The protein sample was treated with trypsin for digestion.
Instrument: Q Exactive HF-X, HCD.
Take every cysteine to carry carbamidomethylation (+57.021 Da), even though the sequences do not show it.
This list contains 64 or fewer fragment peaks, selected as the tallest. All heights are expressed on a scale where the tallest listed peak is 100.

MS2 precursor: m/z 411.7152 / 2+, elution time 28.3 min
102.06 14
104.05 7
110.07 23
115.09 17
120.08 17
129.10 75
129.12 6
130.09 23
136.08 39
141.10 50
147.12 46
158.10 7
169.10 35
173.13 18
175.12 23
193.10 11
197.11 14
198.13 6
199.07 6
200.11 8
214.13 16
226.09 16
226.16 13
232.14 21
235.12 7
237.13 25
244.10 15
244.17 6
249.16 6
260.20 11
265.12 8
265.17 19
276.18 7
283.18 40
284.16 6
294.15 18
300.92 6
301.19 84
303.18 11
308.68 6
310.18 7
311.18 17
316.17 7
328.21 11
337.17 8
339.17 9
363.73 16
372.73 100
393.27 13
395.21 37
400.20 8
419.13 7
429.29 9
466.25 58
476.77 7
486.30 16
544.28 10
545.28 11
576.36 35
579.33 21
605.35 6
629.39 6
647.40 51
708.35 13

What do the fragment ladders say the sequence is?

Neutral precursor mass: 821.416 Da, from m/z 411.7152 at charge 2+.

We read the y series from the C-terminus, starting from water plus a proton (19.018):
y1 175.12: +156.10 = R
y2 232.14: +57.02 = G
y3 395.21: +163.07 = Y
y4 466.25: +71.04 = A
y5 579.33: +113.08 = L/I
MH+ exceeds the last y ion by 243.09, corresponding to a gap that fits D + Q, or E + N, or G + W (order open)

Together the steps give [243.09]LAYGR, with each open stretch written as its mass. Any L could be I.

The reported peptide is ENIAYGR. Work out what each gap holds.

EN accounts for the 243.09 gap (calc. 243.086).
Calculated mass 821.403 Da; observed 821.416 Da.

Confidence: firm, 99%
Annotation: 102.06 = a1+, 129.12 = imm(R), 136.08 = imm(Y), 158.10 = y1-NH3+, 175.12 = y1+, 214.13 = y2-H2O+, 226.09 = b2-H2O+, 232.14 = y2+, 244.10 = b2+, 339.17 = b3-H2O+, 395.21 = y3+, 466.25 = y4+, 579.33 = y5+